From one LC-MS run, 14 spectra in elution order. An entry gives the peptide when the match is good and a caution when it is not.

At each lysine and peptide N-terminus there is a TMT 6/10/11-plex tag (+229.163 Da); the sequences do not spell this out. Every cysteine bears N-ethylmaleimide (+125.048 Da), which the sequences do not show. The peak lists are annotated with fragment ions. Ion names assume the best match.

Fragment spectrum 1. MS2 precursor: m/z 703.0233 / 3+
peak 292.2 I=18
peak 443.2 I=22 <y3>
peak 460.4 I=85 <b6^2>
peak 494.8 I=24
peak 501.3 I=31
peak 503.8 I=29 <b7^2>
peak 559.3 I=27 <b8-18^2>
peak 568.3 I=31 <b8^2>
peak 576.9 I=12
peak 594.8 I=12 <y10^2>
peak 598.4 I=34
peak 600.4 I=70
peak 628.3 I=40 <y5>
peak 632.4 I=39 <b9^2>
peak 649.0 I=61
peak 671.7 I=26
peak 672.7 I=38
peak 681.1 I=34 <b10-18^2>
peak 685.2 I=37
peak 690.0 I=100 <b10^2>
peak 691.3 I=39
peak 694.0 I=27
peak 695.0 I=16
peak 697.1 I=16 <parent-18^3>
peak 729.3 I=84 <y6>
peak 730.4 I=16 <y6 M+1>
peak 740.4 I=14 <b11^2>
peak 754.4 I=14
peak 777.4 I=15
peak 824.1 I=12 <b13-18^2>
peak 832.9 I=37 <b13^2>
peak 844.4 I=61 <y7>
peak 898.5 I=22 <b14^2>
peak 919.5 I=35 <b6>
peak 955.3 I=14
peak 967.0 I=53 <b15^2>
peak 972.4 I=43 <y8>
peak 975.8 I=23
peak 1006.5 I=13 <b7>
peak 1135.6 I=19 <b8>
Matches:
1. RTVAVYSEQDTGQMHR | 99%
Bond coverage: 9 of 15

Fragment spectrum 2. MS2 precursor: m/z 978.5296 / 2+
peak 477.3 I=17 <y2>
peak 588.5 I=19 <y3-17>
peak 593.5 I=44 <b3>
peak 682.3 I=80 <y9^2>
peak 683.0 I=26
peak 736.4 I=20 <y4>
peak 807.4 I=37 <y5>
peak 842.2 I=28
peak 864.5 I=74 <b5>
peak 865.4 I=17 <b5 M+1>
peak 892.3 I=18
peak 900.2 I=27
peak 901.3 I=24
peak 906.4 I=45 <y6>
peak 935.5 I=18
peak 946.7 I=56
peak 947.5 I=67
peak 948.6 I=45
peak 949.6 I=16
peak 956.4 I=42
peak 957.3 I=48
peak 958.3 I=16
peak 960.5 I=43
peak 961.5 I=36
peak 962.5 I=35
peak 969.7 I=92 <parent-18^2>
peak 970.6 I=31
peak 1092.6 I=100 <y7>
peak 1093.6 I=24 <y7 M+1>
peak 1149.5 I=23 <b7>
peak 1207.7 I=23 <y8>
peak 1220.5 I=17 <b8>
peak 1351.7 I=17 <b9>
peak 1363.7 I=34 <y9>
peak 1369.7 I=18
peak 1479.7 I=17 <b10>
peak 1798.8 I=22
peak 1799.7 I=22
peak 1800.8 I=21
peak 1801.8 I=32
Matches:
1. TFDRDWVAMQTK | 99%
Bond coverage: 8 of 11; Protein match: Cytochrome c oxidase subunit 4 isoform 1, mitochondrial (Cox4i1, P19783); Protein's organism: Mus musculus

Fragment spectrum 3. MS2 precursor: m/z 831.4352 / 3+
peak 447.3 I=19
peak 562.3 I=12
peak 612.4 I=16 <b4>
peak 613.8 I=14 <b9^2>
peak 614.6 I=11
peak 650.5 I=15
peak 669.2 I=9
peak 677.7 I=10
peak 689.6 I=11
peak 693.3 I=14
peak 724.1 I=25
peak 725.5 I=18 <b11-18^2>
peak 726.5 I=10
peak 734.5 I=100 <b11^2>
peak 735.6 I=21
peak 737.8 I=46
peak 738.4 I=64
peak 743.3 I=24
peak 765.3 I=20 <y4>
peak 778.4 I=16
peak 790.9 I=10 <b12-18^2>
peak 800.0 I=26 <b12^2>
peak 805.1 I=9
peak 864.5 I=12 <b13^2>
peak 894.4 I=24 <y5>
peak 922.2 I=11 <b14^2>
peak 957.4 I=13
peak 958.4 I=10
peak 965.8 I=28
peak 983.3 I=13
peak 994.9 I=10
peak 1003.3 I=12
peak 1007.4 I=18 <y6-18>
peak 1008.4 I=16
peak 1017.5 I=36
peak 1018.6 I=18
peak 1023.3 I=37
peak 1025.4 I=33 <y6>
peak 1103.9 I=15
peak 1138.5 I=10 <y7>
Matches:
1. VLAVNQENEQLMEDYE(-18.01)K | 85%
Bond coverage: 7 of 16; Protein match: Alpha-actinin-1 (Actn1, Q7TPR4); Protein's organism: Mus musculus

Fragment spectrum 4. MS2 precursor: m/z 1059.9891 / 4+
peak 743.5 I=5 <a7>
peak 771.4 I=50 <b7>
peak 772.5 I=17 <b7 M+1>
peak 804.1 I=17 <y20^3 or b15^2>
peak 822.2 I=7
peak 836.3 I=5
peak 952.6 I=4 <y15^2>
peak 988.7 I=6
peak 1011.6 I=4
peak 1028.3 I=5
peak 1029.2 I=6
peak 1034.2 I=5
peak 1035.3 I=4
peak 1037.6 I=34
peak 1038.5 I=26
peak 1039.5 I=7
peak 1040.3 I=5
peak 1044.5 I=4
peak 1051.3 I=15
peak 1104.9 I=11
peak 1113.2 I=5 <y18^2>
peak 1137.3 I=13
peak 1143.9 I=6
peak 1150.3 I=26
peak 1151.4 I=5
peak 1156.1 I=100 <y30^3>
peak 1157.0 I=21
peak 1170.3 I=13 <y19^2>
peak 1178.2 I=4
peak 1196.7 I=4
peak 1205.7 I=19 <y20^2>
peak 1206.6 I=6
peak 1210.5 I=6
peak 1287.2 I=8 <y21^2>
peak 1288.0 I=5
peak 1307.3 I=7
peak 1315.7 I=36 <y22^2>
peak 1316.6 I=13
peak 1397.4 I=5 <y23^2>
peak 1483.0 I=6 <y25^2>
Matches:
1. AGLGDGAPPGSYGNYGYANTGYNACEEENDRLTESLR via the M+1 peak | 85%
Bond coverage: 9 of 36; Protein match: BET1 homolog (Bet1, O35623); Protein's organism: Mus musculus

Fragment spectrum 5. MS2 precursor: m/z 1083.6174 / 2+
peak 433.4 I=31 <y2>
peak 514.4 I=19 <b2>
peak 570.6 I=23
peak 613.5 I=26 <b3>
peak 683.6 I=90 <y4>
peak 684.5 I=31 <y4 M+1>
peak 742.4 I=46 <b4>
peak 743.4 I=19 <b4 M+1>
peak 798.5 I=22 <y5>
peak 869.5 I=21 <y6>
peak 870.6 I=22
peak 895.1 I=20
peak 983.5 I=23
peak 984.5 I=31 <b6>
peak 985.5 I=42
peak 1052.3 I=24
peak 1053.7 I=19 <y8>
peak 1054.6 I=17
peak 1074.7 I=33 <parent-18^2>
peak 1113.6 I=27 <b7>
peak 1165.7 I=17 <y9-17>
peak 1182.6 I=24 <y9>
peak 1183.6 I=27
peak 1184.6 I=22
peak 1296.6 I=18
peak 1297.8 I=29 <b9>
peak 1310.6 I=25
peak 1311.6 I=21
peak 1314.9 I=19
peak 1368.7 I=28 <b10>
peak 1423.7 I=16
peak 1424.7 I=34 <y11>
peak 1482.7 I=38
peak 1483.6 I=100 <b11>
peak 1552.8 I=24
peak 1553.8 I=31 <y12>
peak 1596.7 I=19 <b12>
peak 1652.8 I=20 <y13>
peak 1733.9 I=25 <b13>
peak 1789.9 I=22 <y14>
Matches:
1. FHVELEQ(+0.98)ALADLHGK | 85%
Bond coverage: 11 of 14; Protein match: 5-aminolevulinate synthase, non-specific, mitochondrial (Alas1, Q8VC19); Protein's organism: Mus musculus

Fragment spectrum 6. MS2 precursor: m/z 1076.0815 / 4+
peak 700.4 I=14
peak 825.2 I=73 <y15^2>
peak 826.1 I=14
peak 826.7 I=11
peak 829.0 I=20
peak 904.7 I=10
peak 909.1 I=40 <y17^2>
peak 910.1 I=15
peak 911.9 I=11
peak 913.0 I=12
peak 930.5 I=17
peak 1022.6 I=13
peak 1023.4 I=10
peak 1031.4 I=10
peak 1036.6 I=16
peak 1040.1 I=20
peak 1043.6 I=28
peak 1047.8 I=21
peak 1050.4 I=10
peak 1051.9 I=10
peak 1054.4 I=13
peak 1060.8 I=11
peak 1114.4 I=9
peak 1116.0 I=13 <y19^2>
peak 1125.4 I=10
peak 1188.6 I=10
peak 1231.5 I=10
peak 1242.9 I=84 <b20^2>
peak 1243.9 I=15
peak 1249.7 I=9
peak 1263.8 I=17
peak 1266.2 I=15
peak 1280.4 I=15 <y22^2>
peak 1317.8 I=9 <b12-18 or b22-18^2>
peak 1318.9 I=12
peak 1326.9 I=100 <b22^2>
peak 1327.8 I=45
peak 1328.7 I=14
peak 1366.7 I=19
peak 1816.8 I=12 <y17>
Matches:
1. TAPLPPAGQATTFQMTLNGKPAPPPQSQSPEVEQLGR via the M+1 peak | 55%

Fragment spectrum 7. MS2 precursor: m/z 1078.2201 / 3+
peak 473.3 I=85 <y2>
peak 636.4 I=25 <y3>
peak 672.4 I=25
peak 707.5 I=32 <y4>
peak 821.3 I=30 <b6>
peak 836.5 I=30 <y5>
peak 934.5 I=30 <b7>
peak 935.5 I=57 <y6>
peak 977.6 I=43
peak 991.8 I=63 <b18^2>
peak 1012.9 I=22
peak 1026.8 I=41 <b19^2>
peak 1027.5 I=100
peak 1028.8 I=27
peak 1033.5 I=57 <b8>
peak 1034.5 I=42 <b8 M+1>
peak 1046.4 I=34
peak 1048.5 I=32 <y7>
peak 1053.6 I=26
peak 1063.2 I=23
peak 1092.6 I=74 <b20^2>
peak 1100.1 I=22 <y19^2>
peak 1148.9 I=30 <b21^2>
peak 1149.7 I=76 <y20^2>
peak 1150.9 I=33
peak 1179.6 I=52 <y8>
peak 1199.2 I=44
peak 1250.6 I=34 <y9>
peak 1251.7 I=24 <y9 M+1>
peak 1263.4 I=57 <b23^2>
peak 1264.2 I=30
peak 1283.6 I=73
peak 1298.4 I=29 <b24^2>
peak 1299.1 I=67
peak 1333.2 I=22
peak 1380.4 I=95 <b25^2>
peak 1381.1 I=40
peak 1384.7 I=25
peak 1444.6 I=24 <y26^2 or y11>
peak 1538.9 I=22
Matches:
1. DGGQYALVAACAAGGQGHAMIVEAYPK via the M+1 peak | 85%
Bond coverage: 11 of 26; Protein match: Trifunctional enzyme subunit beta, mitochondrial (Hadhb, Q99JY0); Protein's organism: Mus musculus

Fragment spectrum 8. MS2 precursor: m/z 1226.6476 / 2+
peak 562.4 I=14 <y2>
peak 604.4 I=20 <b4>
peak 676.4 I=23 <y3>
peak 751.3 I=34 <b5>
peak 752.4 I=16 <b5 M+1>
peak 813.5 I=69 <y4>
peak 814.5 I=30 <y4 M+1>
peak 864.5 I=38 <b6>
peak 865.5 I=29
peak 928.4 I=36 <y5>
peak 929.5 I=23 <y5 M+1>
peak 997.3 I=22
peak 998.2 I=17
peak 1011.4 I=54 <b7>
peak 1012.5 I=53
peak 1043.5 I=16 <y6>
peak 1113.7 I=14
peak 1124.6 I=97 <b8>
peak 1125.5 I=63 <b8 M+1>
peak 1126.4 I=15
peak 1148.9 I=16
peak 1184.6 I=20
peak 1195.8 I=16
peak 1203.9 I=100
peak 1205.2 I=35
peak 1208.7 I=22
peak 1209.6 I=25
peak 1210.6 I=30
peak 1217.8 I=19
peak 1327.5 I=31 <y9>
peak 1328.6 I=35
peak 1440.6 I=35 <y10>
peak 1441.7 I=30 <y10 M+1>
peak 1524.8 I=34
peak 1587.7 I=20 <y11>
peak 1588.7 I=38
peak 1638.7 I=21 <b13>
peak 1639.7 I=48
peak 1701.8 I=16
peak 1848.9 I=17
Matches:
1. SDTAFLFLVGQDDHNWK via the M+1 peak | 85%
2. SDTAFLFLVGQ(+0.98)DDHNWK | 15%
Either deamidation, or the instrument picked a heavier isotope.
Bond coverage: 10 of 16

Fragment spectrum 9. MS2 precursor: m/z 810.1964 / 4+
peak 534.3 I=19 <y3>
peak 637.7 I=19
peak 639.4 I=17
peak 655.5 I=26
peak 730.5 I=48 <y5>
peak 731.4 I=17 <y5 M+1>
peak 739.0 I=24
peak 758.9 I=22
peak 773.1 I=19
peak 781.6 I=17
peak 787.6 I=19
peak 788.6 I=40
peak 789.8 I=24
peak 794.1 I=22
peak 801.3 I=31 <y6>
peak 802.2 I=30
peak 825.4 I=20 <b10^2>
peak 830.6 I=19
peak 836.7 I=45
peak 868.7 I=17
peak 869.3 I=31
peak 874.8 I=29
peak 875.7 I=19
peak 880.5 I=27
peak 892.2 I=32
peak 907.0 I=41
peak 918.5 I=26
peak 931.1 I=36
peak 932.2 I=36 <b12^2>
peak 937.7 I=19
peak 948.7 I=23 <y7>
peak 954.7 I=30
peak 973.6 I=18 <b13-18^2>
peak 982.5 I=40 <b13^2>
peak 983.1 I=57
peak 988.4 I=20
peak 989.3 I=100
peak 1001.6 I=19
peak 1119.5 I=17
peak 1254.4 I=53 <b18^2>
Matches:
1. KNFEVMDLVDVNTPDLM(+15.99)APVSAK via the M+1 peak | 75%
2. KNFEVMDLVDVN(+0.98)TPDLM(+15.99)APVSAK | 5%
Either deamidation, or the instrument picked a heavier isotope.

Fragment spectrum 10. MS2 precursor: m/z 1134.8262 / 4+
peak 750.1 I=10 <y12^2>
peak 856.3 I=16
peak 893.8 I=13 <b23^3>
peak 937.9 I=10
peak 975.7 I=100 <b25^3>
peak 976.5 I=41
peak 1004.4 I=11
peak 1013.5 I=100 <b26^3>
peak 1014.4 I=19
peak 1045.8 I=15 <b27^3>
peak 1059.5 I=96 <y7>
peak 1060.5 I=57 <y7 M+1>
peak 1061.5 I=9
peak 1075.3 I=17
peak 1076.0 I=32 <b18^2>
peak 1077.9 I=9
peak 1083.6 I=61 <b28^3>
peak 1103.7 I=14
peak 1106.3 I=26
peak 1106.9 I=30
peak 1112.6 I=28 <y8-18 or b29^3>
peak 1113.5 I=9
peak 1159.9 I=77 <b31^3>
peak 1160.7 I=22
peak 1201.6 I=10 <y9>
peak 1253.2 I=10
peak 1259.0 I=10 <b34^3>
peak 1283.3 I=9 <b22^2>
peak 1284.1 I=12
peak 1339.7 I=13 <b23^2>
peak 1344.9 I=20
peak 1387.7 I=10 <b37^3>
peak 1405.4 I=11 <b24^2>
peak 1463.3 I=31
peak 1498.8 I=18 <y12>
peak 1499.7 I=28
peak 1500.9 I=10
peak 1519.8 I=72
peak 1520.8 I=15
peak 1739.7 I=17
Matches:
1. MISNPTNFNHVAHMGPGDGMQVLMDLPLSAAPTVQEEK via the M+1 peak | 65%
2. MISN(+0.98)PTNFNHVAHMGPGDGMQVLMDLPLSAAPTVQEEK | 10%
3. MISNPTNFN(+0.98)HVAHMGPGDGMQVLMDLPLSAAPTVQEEK | 5%
4. MISNPTN(+0.98)FNHVAHMGPGDGMQVLMDLPLSAAPTVQEEK | 5%
Either deamidation, or the instrument picked a heavier isotope.
Protein match: Serine/threonine-protein kinase MRCK beta (Cdc42bpb, Q7TT50); Protein's organism: Mus musculus

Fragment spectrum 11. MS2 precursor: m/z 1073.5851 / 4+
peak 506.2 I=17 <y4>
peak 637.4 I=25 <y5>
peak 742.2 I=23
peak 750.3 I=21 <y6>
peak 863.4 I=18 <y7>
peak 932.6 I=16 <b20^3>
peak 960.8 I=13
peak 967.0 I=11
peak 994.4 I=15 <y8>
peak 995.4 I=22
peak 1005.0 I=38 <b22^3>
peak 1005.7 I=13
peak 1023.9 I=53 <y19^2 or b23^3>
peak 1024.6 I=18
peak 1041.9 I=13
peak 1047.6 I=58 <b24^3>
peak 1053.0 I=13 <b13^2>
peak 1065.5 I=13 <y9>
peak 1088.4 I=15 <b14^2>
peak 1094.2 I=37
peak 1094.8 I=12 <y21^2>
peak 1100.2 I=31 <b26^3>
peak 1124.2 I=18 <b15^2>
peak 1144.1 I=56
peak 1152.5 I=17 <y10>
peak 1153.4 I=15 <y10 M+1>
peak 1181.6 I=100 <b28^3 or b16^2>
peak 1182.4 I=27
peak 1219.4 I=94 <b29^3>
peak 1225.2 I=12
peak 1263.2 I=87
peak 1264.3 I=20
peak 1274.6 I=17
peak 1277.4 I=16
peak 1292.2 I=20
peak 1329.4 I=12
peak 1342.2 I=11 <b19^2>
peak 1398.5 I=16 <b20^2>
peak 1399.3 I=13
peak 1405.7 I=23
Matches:
1. LKPAFIKPYGTVTAAN(+0.98)SSFLTDGASAMLIMSEDR | 50%

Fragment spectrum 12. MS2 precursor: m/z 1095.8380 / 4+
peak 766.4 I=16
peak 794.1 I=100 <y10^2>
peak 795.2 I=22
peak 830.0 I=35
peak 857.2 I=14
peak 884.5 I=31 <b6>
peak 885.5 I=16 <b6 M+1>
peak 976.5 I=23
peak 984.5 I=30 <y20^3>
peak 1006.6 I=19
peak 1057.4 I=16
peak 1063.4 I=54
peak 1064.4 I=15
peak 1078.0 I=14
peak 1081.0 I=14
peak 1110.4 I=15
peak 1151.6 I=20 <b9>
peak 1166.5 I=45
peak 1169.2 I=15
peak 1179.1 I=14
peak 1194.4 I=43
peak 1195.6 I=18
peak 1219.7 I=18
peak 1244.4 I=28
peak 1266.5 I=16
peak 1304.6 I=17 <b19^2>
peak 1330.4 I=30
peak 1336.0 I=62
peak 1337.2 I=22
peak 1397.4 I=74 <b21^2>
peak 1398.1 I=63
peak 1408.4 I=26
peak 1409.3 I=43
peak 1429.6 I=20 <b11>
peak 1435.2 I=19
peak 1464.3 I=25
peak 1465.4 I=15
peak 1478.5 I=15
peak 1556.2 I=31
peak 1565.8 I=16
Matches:
1. YAGESFPGIYDAMFDIENKADPSLAWAEVKK via the M+1 peak | 55%
2. YAGESFPGIYDAMFDIEN(+0.98)KADPSLAWAEVKK | 5%
Either deamidation, or the instrument picked a heavier isotope.

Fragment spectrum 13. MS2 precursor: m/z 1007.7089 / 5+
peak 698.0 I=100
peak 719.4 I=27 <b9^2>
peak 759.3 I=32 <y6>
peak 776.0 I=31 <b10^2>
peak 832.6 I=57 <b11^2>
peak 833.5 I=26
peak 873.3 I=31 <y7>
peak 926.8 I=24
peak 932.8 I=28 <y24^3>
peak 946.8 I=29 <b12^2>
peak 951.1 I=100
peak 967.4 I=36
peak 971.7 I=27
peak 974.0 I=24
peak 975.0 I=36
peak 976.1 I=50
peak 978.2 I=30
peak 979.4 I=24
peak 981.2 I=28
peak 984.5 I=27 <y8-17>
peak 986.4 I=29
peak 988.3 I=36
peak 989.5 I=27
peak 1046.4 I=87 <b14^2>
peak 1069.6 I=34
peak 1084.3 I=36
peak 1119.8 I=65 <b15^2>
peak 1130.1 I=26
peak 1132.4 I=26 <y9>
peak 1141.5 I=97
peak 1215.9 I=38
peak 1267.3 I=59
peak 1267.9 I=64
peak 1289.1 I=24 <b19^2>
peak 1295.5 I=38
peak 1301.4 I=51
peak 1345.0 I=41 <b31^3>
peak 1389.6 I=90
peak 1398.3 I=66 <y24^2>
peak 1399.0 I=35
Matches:
1. NTKPPLSQLLICQAFPAVAQCTLHTDDNATMQNGGECLR via the M+2 peak | 85%
Bond coverage: 11 of 38; Protein match: Importin-9 (Ipo9, Q91YE6); Protein's organism: Mus musculus

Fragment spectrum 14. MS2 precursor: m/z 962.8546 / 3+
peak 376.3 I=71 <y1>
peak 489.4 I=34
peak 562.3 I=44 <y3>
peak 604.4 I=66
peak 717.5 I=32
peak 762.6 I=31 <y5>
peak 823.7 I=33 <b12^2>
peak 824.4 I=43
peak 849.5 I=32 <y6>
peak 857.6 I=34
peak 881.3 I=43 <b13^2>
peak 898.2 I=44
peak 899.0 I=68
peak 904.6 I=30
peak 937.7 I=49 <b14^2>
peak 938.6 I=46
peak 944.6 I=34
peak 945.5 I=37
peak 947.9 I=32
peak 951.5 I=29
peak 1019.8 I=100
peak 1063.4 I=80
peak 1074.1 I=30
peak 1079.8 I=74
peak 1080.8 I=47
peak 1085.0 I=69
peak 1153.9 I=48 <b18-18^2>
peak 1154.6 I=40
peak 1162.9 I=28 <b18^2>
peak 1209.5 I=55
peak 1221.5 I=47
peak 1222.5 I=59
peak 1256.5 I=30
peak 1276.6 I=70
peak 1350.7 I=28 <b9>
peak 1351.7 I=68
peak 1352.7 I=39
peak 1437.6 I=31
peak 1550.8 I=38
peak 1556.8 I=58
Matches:
1. IYCVLGAFEPVVDLYSSLDAK via the M+1 peak | 90%
Bond coverage: 8 of 20; Protein match: N-alpha-acetyltransferase 25, NatB auxiliary subunit (Naa25, Q8BWZ3); Protein's organism: Mus musculus

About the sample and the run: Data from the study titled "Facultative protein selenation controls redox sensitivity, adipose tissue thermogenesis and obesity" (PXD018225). The sample is from Mus musculus. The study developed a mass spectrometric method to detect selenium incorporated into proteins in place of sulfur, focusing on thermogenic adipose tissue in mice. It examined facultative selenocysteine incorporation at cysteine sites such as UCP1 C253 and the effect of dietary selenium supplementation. Tissue homogenized with TCEP and iodoacetamide or NEM alkylation, LysC/trypsin digestion, C18 SPE; nanoLC C18 180 min gradient, data-dependent MS/MS on Orbitrap (Fusion/Velos), some experiments with TMT SPS-MS3 quantitation. Protease used: trypsin. Fragmentation: CID; instrument: LTQ Orbitrap Velos. Fragment m/z values are accurate only to about 0.5.